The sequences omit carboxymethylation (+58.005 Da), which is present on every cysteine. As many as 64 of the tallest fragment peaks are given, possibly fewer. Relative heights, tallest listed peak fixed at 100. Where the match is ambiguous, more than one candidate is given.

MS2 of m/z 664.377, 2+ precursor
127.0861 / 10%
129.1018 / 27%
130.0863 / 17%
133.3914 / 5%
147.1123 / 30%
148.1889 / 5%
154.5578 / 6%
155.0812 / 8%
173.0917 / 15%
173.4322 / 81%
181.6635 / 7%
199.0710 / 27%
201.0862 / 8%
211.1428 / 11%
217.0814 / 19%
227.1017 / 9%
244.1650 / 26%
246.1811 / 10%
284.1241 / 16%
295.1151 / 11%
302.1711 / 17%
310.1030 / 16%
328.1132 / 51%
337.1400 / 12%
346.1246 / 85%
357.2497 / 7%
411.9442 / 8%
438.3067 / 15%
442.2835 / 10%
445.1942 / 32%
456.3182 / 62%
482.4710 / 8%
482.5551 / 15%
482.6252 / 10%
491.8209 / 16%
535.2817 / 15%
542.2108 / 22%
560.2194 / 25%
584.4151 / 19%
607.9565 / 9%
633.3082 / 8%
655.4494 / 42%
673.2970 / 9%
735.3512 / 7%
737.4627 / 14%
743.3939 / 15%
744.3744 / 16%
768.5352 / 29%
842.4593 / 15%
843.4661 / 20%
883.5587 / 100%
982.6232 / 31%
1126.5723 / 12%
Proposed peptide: (fo)-TSEVDLAKPLVK
Est. probability: 80%
Lower-ranked matches: TS(fo)EVDLAKPLVK (5%)
These differ only in where the modification sits.
Source protein: Programmed cell death 6-interacting protein (Pdcd6ip, Q9WU78) | Measured neutral mass: 1326.739 Da
Matched peaks, assuming the first: 883.5587 is y8 | 346.1246 is b3 | 456.3182 is y4 | 328.1132 is b3-H2O | 655.4494 is y6 | 445.1942 is b4 | 982.6232 is y9 | 147.1123 is y1 | 768.5352 is y7 | 129.1018 is y1-H2O | 199.0710 is b2-H2O | 560.2194 is b5 | 542.2108 is b5-H2O | 217.0814 is b2 | 584.4151 is y5 | 130.0863 is y1-NH3 | 491.8209 is y9(2+) | 438.3067 is y4-H2O | 211.1428 is int. PL | 246.1811 is y2 | 442.2835 is y8(2+) | 673.2970 is b6

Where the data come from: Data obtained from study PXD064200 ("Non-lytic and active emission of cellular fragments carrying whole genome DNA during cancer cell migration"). The sample material stems from Mus musculus. Protease: trypsin. The instrument used was Orbitrap Fusion.